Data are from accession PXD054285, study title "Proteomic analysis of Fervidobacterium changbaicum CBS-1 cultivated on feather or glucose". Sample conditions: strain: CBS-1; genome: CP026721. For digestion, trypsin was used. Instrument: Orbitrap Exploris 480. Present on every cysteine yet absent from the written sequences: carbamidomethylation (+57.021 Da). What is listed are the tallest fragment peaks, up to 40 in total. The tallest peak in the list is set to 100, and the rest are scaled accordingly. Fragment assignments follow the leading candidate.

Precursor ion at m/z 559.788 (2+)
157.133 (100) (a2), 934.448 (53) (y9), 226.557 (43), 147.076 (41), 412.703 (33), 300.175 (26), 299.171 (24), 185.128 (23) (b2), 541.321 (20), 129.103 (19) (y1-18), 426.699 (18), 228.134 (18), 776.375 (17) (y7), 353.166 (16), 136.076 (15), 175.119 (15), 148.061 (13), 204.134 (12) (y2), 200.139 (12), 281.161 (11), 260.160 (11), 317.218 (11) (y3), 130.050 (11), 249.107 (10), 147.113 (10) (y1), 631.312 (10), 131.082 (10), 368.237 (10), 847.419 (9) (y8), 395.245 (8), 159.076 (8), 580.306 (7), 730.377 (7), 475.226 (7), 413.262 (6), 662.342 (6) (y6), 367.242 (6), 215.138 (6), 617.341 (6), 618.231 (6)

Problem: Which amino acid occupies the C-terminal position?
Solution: Lysine, written K.

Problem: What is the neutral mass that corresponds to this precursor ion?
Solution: 1117.561 Da, found by subtracting 1.00728 from the m/z and multiplying the difference by 2.

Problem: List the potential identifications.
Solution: AISANSEEIGK - 99%

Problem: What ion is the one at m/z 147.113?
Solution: m/z 147.113 is y1: the last residue (K), charge 1+.